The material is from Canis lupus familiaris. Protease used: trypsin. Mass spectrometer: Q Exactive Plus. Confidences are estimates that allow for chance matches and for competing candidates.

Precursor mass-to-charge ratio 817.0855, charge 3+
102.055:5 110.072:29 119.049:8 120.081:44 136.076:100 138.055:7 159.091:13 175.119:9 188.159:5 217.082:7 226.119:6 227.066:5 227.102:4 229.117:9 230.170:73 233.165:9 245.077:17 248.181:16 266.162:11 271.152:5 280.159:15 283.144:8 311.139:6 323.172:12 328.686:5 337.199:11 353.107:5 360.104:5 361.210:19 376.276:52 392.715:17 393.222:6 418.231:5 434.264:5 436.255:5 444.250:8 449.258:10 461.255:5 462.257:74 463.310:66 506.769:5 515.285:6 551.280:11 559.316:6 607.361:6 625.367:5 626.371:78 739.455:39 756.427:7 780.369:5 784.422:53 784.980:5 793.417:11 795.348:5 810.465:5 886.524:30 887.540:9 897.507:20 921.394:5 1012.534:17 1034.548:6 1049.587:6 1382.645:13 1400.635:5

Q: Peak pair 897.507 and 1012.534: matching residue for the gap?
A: It works out to 115.027, which fits aspartate (D) (residue mass 115.027).

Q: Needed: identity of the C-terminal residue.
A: K, that is, lysine.

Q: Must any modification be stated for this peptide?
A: Yes, report a TMT 6/10/11-plex tag on the N-terminus and a TMT 6/10/11-plex tag on K17.

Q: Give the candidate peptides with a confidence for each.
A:
1. [TMT6plex]-MTPPQLDEDGSYFLYSK[TMT6plex] | 99%

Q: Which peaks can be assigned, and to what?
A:
376.28	y1
463.31	y2
626.37	y3
739.46	y4
886.52	y5
1049.59	y6
361.21	b1
462.26	b2
559.32	b3
784.42	b5
897.51	b6
1012.53	b7
444.25	b2-H2O
1382.65	b11-H2O
434.26	a2
756.43	a5
217.08	internal-DE-CO
226.12	internal-PQ
227.07	internal-DE-H2O
229.12	internal-LD
245.08	internal-DE
283.14	internal-YF-CO
311.14	internal-YF
323.17	internal-PPQ
360.10	internal-DED
436.26	internal-PPQL
551.28	internal-PPQLD
102.06	imm(E)
120.08	imm(F)
136.08	imm(Y)
230.17	tag ion

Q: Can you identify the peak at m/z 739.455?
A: The annotation at m/z 739.455 is y4, which stands for the last 4 residues (LYSK), charge 1+.

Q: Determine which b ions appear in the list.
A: b1, b2, b3, b5, b6 and b7.

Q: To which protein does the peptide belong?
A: Ig-like domain-containing protein (A0A8C0M9B5), residues 478 to 494; the same sequence is also encoded elsewhere (other genes: 16).